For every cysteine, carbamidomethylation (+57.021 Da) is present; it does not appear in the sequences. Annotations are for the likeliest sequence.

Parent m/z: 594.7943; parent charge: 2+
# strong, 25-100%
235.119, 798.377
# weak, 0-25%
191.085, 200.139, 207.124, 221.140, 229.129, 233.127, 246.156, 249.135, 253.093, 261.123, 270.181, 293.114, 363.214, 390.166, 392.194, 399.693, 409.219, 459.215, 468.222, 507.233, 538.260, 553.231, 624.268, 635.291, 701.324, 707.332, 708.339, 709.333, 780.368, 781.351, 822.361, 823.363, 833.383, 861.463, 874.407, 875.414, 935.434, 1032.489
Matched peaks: y2 +AR (246.156); y3 +Y (409.219); y4 +E (538.260); y5 +Y (701.324); y6 +P (798.377); y6 2+ (399.693); y7 +H (935.434); y7 2+ (468.222); y8 +P (1032.489); b7 (780.368); y2-NH3 (229.129); y3-NH3 (392.194); y6-NH3 (781.351); y7-H2O 2+ (459.215); int PH-CO (207.124); int PY-CO (233.127); int PH (235.119); int PY (261.123); int YE (293.114); int PYE (390.166); int PYEY (553.231); int PYEYA (624.268)
Top hit: GVPHPYEYAR
Conf.: near certain, 99%
Competing matches: none close
Modified residues: none
Theoretical neutral mass: 1187.5724 Da
Mass error: +1.4 ppm
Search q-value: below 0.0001
Organism: Leishmania mexicana
Measured neutral mass: 1187.574 Da

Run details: Sample: Leishmania mexicana MHOM/GT/2001/U1103. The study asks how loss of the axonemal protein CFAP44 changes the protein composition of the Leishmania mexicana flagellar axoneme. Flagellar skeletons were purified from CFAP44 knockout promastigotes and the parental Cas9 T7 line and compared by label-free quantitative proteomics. Conditions of this sample: strain: MHOM/GT/2001/U1103 Cas9 T7; material: flagellar skeletons (axonemes) of promastigotes; genotype: parental (Cas9 T7); extract: detergent- and salt-insoluble flagellar skeleton fraction. Proteolytic enzyme: trypsin. Instrument: Q Exactive; fragmentation: HCD.